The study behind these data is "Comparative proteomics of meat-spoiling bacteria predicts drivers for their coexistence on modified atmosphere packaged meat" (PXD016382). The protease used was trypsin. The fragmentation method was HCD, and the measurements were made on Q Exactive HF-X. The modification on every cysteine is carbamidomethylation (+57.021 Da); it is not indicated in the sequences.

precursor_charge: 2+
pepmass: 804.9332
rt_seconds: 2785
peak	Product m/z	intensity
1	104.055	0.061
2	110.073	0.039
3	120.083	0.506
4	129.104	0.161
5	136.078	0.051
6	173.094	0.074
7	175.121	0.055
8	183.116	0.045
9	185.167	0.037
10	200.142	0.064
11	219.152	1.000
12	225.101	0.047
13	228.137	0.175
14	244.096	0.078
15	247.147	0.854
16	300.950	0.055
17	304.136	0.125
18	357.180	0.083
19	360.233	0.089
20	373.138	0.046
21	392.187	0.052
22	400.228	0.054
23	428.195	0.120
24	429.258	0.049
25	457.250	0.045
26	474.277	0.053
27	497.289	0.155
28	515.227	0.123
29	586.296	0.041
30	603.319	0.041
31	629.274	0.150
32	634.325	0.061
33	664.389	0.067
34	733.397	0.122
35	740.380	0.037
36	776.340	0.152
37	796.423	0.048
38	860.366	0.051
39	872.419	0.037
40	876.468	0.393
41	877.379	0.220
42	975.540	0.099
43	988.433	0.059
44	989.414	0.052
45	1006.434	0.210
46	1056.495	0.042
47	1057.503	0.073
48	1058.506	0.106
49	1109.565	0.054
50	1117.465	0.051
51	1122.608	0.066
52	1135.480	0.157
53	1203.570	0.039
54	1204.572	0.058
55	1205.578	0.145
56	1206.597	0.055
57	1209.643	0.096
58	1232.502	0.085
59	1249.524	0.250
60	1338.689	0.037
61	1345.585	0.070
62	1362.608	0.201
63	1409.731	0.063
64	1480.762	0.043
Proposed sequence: KAAESFVPDNVLYR
Conf.: firm, 99%
Alternatives: none
Monoisotopic mass: 1607.8308 Da
Precursor error: +13.1 ppm
Bonds covered: 9 of 13
Residues the ladder does not order: P8-D9, N10-Y13
Fragment annotation: immonium F at 120.08, immonium Y at 136.08, y1 at 175.12, b2-NH3 at 183.12, b2 at 200.14, b4 at 400.23, b6 at 634.33, y5 at 664.39, b7 at 733.40, p-NH3++ at 796.42, y7 at 876.47, y8 at 975.54, y9 at 1122.61, y10 at 1209.64, y11 at 1338.69, y12 at 1409.73, y13 at 1480.76
Probable co-eluting peptide: TAMVFGQMNEPPGAR/2 at m/z 803.39, with b2 at 173.09, b3 at 304.14, y5 at 497.29, y7 at 740.38, y11 at 1203.57